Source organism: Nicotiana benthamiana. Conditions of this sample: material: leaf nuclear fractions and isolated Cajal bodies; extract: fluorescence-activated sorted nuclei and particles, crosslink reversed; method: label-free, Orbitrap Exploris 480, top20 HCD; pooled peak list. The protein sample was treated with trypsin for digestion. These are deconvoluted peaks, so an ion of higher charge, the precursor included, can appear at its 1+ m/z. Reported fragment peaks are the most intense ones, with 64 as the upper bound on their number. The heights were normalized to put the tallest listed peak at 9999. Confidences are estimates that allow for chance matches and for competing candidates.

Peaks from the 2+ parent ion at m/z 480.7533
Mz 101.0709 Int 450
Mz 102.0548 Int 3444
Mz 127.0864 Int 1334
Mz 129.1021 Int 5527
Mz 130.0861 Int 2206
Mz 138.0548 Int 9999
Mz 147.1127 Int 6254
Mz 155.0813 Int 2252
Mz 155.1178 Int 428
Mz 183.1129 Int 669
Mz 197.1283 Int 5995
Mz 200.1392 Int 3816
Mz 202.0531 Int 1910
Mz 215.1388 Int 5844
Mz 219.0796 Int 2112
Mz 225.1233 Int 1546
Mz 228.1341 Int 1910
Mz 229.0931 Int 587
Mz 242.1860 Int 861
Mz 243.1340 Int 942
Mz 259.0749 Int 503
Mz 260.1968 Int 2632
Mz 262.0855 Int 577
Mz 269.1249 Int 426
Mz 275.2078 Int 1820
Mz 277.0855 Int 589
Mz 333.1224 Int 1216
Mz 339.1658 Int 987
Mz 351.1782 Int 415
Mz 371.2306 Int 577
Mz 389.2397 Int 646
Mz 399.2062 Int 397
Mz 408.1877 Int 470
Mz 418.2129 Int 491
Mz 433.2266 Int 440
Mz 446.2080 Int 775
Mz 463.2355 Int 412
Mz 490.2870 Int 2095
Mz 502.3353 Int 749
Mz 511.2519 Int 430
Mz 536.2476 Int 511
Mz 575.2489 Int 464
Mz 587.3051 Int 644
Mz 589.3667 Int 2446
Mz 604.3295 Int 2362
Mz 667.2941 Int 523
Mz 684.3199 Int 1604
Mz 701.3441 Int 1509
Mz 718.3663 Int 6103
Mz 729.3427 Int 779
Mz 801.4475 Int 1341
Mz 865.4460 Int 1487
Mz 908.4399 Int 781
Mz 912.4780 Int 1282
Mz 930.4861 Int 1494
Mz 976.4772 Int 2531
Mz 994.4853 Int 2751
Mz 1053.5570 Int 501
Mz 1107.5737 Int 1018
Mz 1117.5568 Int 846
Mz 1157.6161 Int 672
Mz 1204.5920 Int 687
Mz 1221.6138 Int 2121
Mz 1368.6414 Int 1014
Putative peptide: ELNNTELK
Estimated probability: 99%
Formula: C40H69N11O16
Matched intensity: 40%
Cleavages seen: 6 of 7
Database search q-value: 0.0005
Observed mass: 959.492 Da
Order not fixed by the main ion series: E1-L2
Peak identities: [(102.0548, "a1"), (129.1021, "y1-H2O"), (130.0861, "y1-NH3"), (147.1127, "y1"), (215.1388, "a2"), (225.1233, "b2-H2O"), (242.1860, "y2-H2O"), (243.1340, "b2"), (260.1968, "y2"), (339.1658, "b3-H2O"), (351.1782, "y6-NH3 2+"), (371.2306, "y3-H2O"), (389.2397, "y3"), (490.2870, "y4"), (587.3051, "y5-NH3"), (604.3295, "y5"), (701.3441, "y6-NH3"), (718.3663, "y6")]